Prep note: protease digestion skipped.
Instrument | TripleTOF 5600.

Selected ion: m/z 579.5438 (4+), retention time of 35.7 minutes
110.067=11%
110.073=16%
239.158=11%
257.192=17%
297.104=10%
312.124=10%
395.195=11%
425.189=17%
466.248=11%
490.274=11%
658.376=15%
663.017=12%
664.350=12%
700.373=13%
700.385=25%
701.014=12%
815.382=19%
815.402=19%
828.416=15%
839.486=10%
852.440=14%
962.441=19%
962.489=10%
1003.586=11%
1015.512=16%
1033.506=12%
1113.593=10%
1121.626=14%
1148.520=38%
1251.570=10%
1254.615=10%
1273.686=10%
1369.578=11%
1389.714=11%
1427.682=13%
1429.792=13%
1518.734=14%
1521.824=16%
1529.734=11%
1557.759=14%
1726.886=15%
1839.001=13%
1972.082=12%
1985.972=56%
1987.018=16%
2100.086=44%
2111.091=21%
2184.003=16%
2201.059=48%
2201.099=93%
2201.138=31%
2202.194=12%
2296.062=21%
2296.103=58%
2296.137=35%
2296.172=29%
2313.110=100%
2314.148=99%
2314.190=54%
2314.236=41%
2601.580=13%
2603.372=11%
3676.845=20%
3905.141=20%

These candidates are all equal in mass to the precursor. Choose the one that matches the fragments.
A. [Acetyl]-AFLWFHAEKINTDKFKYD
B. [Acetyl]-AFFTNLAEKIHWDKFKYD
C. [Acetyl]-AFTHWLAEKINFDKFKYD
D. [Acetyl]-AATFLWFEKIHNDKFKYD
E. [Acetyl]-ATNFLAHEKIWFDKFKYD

E

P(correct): 99%
Fragment assignments:
ion	m/z
Imm-H	110.07
y2	297.10
b3-NH3	312.12
y3	425.19
y15 3+	663.02
y5	700.37
y16 3+	701.01
y6	815.40
y12 2+	828.42
y7	962.44
y8	1148.52
y10	1389.71
y11	1518.73
y13	1726.89
y15	1987.02